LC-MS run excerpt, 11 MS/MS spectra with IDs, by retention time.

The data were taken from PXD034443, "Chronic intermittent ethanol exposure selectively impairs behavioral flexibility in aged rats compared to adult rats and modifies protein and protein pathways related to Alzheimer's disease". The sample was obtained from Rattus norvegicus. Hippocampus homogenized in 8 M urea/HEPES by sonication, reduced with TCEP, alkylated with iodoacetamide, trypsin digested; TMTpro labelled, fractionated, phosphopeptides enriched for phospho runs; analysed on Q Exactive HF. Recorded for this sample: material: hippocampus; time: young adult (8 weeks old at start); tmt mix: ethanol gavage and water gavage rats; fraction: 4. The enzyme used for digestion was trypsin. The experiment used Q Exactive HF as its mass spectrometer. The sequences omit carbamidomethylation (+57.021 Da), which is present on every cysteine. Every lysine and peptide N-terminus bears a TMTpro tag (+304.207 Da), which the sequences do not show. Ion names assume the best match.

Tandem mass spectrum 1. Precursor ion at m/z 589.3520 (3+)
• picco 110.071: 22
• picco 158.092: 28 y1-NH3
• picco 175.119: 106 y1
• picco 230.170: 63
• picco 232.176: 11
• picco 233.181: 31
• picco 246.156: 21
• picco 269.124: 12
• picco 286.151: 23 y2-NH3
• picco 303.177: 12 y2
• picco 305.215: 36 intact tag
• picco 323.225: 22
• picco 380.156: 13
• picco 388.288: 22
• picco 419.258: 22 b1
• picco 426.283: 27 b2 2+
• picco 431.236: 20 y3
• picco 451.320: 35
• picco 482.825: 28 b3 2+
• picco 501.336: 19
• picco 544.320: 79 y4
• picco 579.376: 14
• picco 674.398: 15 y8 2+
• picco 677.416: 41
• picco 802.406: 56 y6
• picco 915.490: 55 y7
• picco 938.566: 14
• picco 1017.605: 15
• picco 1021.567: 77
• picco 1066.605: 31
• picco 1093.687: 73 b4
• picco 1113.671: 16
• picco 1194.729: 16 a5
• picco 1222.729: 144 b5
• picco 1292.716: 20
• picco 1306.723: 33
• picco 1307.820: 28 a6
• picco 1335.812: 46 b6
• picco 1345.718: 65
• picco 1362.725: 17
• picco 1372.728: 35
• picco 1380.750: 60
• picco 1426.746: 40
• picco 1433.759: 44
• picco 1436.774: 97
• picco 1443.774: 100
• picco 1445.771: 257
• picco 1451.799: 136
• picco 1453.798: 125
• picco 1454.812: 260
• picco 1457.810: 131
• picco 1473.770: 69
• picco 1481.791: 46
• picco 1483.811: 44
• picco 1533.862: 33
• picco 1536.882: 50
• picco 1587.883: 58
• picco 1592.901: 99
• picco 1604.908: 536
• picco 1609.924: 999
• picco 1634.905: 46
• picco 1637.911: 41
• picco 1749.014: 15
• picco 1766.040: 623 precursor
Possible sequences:
  NKIEELQQR - highly likely, 90%
Elemental formula: C64[13C]14H134N18[15N]4O23; Theoretical neutral mass: 1765.0343 Da; Error: -0.1 ppm; Bonds covered: 8 of 8; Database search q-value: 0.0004; Residues the ladder does not order: none

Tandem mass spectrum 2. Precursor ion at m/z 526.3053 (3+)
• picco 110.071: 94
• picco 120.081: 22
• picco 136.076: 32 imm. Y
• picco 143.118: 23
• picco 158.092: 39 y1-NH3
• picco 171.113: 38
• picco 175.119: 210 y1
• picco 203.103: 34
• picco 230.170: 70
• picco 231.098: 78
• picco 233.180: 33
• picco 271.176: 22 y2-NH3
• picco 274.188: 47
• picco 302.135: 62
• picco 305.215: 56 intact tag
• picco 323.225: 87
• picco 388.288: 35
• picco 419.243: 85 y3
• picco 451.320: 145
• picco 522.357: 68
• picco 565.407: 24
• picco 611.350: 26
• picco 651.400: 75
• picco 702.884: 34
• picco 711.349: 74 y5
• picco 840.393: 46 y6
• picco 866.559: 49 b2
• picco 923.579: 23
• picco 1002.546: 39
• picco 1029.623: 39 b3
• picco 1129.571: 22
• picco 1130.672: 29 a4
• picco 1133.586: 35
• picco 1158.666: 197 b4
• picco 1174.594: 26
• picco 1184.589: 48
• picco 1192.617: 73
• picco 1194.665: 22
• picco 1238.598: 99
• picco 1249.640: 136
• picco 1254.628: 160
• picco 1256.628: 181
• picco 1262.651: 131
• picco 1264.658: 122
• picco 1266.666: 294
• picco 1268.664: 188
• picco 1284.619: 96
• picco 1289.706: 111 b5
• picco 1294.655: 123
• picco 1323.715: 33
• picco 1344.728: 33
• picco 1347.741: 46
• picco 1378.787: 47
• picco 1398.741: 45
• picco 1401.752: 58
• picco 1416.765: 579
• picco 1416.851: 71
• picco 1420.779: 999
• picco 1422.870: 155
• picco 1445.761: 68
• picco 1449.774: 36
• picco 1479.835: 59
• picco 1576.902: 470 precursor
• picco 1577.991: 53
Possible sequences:
  KEYEMLR - highly likely, 90%
Elemental formula: C58[13C]14H119N13[15N]4O19S; Theoretical neutral mass: 1575.8940 Da; Error: +0.0 ppm; Bonds covered: 6 of 6; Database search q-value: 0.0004; Residues the ladder does not order: none

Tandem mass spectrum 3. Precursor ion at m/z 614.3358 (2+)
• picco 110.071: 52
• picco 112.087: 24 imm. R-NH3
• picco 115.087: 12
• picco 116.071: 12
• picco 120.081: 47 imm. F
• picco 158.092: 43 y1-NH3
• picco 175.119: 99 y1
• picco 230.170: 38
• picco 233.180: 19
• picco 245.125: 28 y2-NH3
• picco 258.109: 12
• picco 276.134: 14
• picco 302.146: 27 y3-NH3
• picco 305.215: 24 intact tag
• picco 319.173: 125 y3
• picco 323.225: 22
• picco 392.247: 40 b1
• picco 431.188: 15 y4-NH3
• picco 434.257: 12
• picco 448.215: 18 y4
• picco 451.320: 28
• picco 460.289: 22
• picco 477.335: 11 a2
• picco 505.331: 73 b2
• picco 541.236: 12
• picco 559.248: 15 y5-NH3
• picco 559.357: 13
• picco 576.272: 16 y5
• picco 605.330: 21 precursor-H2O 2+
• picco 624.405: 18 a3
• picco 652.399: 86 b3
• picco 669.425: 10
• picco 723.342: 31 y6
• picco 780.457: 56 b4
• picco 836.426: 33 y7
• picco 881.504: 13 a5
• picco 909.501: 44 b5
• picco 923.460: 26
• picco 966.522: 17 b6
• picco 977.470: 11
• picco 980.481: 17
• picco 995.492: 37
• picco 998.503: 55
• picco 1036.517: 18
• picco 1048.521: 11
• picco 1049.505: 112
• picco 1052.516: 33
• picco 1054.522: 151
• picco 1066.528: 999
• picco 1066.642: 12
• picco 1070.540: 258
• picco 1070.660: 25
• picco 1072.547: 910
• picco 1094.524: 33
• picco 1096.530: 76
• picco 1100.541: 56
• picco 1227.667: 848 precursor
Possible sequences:
  SLFQEGSR - almost certain, 99%
Elemental formula: C47[13C]7H87N13[15N]2O17; Theoretical neutral mass: 1226.6580 Da; Error: -0.8 ppm; Bonds covered: 7 of 7; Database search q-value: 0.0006; Residues the ladder does not order: none

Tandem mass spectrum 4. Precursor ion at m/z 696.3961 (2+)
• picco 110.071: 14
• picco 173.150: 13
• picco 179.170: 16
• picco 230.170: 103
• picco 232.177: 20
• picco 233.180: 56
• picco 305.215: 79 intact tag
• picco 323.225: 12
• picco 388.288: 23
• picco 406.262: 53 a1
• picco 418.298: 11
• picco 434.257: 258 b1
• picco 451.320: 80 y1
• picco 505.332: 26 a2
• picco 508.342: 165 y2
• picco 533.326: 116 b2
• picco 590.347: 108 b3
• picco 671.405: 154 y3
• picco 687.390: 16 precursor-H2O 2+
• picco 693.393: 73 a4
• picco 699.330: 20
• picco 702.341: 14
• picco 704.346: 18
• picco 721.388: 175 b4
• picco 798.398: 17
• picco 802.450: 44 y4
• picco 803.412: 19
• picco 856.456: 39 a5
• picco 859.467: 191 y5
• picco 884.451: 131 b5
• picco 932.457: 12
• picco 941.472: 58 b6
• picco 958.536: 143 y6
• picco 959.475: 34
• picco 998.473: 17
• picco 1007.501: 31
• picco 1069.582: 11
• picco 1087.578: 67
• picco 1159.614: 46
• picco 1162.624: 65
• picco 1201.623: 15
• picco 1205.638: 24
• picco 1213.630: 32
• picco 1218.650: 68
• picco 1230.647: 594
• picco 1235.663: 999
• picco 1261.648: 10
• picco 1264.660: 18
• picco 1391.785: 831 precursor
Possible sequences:
  EVGMYGK - almost certain, 99%
Elemental formula: C50[13C]14H104N10[15N]4O17S; Theoretical neutral mass: 1390.7776 Da; Error: +0.1 ppm; Bonds covered: 6 of 6; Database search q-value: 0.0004; Residues the ladder does not order: none

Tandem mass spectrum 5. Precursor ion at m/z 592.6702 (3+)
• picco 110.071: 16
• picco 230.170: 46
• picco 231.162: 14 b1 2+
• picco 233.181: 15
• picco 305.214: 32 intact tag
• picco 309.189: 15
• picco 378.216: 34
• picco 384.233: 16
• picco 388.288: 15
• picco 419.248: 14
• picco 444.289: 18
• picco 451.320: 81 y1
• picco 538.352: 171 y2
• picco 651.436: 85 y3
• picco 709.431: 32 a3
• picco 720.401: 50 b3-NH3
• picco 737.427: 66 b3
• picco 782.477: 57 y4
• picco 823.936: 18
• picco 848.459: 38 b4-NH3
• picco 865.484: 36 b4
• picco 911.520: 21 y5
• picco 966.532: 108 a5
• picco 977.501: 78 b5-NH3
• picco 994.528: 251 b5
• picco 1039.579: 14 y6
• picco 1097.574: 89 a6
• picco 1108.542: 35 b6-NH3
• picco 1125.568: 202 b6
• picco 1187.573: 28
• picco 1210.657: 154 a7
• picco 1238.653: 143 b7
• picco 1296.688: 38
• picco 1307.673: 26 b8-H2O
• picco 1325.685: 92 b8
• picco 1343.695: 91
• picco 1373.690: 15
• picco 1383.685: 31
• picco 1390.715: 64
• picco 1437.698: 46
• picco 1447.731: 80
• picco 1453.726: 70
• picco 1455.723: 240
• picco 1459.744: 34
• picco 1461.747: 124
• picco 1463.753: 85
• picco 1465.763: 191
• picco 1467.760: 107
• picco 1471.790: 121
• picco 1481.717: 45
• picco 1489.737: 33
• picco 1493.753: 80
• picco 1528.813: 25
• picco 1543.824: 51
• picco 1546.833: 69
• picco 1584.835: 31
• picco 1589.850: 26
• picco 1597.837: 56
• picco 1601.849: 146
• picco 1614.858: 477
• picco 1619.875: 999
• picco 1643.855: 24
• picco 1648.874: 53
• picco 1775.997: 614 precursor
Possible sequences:
  RFEQEMLSK - almost certain, 99%
Elemental formula: C66[13C]14H132N16[15N]4O22S; Theoretical neutral mass: 1774.9897 Da; Error: -0.5 ppm; Bonds covered: 7 of 8; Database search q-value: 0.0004; Residues the ladder does not order: F2-E3

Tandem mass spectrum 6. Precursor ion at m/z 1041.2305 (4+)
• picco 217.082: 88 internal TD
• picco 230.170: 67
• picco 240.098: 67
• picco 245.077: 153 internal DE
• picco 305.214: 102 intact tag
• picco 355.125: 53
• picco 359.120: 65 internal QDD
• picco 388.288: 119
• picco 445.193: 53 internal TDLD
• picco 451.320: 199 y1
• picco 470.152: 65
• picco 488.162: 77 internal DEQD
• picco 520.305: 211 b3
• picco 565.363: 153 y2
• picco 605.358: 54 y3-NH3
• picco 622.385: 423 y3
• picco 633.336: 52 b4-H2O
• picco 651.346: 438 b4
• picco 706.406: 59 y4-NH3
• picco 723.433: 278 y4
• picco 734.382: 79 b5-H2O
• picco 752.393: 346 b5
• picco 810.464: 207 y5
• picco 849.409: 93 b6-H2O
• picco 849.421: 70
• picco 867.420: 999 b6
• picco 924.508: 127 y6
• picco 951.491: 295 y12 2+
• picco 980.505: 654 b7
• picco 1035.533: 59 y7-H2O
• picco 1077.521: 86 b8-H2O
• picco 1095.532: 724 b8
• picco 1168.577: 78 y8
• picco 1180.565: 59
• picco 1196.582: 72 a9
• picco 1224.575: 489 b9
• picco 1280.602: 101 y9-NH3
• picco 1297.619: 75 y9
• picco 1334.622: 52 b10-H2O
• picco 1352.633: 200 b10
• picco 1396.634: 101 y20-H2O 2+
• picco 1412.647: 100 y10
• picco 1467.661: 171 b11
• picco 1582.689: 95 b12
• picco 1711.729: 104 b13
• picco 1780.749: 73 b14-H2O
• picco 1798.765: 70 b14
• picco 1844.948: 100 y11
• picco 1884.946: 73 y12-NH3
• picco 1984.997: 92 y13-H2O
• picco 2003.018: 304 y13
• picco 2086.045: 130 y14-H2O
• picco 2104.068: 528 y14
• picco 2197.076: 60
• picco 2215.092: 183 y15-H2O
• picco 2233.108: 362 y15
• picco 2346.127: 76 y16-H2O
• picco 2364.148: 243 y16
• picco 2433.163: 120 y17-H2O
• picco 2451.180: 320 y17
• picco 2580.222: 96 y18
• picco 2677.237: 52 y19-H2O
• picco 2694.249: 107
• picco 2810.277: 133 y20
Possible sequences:
  GGTMTDLDEQDDESMETTGKDEDENSTGNK - almost certain, 99%
Elemental formula: C148[13C]21H272N38[15N]6O72S2; Theoretical neutral mass: 4160.8943 Da; Error: -0.3 ppm; Bonds covered: 26 of 29; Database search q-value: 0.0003; Residues the ladder does not order: G1-T3, D23-E24

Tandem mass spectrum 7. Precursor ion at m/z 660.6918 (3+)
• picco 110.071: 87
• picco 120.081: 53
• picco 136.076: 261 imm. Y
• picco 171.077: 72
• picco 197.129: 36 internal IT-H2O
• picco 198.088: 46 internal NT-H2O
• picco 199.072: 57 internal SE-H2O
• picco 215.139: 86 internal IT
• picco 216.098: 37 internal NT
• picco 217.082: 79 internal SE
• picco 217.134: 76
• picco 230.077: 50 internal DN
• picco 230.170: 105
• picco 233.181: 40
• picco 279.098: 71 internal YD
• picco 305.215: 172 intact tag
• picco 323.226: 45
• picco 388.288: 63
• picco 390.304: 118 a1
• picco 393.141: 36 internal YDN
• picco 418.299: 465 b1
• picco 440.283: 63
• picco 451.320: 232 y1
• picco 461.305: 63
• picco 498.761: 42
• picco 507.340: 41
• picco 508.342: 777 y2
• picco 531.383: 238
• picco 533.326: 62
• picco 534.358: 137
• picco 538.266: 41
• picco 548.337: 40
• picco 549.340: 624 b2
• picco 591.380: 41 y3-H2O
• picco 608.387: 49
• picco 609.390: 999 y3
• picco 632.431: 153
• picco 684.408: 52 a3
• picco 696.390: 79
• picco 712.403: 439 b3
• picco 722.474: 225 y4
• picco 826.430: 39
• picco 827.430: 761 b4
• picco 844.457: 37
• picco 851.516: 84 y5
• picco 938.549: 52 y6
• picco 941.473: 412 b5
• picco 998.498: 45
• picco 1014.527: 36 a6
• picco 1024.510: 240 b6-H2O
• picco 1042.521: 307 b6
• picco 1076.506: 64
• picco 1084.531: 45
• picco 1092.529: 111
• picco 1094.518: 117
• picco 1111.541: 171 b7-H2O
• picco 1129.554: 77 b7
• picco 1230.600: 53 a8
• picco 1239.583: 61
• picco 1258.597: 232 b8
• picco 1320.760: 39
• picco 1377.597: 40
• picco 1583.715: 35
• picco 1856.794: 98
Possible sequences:
  LMYDNTSEITGK - almost certain, 99%
Elemental formula: C74[13C]14H144N16[15N]4O28S; Theoretical neutral mass: 1979.0531 Da; Error: +0.3 ppm; Bonds covered: 11 of 11; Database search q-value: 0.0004; Residues the ladder does not order: none

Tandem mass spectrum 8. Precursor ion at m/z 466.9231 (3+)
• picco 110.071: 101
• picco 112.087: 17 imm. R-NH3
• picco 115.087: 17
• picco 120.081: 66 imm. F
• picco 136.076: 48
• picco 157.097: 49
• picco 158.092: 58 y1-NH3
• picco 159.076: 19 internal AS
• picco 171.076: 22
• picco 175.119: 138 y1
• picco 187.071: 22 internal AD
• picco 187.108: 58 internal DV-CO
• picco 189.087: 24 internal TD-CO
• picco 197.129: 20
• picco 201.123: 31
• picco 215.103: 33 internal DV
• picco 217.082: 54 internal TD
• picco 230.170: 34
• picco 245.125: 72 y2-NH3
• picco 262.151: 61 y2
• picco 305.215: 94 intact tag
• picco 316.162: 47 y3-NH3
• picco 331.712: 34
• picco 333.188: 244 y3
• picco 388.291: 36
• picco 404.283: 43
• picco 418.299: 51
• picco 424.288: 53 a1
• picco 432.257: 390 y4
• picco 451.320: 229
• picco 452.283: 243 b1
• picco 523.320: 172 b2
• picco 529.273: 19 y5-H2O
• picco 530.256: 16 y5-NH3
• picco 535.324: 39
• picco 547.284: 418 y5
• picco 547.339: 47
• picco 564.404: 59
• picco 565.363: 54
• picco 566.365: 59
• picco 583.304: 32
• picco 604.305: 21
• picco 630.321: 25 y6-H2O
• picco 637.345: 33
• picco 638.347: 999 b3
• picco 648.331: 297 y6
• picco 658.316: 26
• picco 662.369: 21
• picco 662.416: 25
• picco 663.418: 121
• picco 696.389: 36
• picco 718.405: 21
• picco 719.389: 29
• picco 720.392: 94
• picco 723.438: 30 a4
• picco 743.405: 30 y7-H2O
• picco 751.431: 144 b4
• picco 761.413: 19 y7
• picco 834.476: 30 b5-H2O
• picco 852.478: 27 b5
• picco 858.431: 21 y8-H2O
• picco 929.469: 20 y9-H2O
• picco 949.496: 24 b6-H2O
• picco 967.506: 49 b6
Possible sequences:
  FADLTDVASR - almost certain, 99%
Elemental formula: C55[13C]7H100N14[15N]2O20; Theoretical neutral mass: 1397.7475 Da; Error: -0.0 ppm; Bonds covered: 9 of 9; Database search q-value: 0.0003; Residues the ladder does not order: none

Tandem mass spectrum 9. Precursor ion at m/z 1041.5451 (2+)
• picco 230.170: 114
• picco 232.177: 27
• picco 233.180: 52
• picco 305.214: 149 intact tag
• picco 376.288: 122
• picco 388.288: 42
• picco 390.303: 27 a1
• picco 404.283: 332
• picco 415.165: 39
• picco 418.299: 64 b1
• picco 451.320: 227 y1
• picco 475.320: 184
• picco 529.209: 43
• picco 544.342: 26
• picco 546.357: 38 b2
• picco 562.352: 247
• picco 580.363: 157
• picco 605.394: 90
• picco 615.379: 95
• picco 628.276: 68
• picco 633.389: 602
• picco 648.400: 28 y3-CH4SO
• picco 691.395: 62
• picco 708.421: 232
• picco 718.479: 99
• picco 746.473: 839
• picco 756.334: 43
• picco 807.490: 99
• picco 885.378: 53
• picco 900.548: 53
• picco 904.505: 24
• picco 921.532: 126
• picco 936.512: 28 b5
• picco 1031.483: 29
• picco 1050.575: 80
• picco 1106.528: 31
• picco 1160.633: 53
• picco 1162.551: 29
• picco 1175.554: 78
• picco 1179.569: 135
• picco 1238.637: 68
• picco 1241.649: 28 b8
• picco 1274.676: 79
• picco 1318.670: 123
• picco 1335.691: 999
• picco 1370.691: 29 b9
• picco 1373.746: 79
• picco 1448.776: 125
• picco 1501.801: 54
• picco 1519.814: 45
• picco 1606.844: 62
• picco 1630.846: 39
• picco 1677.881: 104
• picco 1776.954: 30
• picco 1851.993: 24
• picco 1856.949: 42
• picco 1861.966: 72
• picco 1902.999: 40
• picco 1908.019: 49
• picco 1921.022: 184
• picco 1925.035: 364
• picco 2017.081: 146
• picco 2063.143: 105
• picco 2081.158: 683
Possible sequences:
  IQFNESFAEM[Oxidation]NK - highly likely, 90%
Elemental formula: C80[13C]14H146N18[15N]4O28S; Theoretical neutral mass: 2081.0749 Da; Error: +0.4 ppm; Bonds covered: 6 of 11; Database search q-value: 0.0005; Residues the ladder does not order: F3-E5, S6-A8, M10-N11
Probable second peptide in the scan: VASALPGMENVQEK (2+, m/z 1041.08): 475.32 -> b2 | 562.35 -> b3 | 580.36 -> y2 | 633.39 -> b4 | 708.42 -> y3 | 746.47 -> b5 | 807.49 -> y4 | 900.55 -> b7 | 921.53 -> y5 | 1050.58 -> y6 | 1160.63 -> b9 | 1238.64 -> y8 | 1274.68 -> b10 | 1335.69 -> y9 | 1373.75 -> b11 | 1448.78 -> y10 | 1501.80 -> b12 | 1519.81 -> y11 | 1606.84 -> y12 | 1630.85 -> b13 | 1677.88 -> y13

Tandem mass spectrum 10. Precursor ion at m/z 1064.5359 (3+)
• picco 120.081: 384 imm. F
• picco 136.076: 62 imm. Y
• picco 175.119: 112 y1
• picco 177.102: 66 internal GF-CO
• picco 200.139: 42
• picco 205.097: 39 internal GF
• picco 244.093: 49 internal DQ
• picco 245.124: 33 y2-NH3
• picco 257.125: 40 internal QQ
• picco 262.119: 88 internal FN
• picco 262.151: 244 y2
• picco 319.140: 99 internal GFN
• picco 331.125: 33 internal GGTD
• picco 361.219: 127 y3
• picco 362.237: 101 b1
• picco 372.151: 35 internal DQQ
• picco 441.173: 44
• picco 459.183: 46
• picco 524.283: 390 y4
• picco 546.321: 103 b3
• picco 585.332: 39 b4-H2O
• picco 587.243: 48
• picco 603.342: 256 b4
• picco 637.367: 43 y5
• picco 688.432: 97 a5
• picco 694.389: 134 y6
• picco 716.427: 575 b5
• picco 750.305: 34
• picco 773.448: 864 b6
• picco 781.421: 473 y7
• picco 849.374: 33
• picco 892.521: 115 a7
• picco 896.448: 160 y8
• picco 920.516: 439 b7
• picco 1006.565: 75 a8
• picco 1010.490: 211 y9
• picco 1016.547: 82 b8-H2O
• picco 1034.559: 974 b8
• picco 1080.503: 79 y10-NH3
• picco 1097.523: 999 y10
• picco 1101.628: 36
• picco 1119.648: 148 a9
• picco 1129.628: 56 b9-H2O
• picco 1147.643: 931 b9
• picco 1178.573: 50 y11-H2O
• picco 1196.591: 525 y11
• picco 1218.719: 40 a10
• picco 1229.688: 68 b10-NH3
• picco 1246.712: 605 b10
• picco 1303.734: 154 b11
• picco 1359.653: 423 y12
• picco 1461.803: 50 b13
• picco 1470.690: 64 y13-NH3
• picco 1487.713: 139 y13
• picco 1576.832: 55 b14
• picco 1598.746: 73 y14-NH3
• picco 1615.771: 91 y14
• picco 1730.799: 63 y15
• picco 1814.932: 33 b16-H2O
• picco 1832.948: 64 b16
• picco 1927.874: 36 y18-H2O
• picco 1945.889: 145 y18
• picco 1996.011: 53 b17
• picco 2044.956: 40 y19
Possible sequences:
  GPSGLGFNIVGGTDQQYVSNDSGIYVSR - almost certain, 99%
Elemental formula: C133[13C]7H216N36[15N]2O47; Theoretical neutral mass: 3190.5856 Da; Error: +0.1 ppm; Bonds covered: 25 of 27; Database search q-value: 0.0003; Residues the ladder does not order: P2-S3, G12-T13

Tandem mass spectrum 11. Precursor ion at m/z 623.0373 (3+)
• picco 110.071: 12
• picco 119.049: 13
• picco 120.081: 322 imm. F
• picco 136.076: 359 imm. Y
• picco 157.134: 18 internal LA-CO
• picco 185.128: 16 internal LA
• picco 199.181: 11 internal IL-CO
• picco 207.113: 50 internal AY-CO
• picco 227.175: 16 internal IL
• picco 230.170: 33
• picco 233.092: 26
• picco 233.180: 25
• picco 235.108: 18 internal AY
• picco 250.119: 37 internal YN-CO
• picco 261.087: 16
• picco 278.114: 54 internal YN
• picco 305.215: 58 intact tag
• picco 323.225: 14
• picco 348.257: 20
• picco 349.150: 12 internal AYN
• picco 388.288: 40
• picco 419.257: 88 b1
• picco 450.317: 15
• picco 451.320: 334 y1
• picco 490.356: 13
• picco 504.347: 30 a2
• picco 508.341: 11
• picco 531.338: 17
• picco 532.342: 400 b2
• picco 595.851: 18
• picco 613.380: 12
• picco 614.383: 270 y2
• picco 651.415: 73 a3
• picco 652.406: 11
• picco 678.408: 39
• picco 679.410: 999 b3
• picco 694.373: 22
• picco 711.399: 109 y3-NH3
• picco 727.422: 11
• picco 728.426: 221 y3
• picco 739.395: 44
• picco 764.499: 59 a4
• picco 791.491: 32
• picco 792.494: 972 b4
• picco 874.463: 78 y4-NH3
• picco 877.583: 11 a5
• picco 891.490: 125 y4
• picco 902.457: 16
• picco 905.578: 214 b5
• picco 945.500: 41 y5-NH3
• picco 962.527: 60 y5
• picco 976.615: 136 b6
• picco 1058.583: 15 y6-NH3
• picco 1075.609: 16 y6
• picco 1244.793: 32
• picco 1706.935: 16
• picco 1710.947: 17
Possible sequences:
  NLFILAYNYK - almost certain, 99%
Elemental formula: C78[13C]14H141N15[15N]4O21; Theoretical neutral mass: 1866.0901 Da; Error: +0.0 ppm; Bonds covered: 9 of 9; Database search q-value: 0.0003; Residues the ladder does not order: none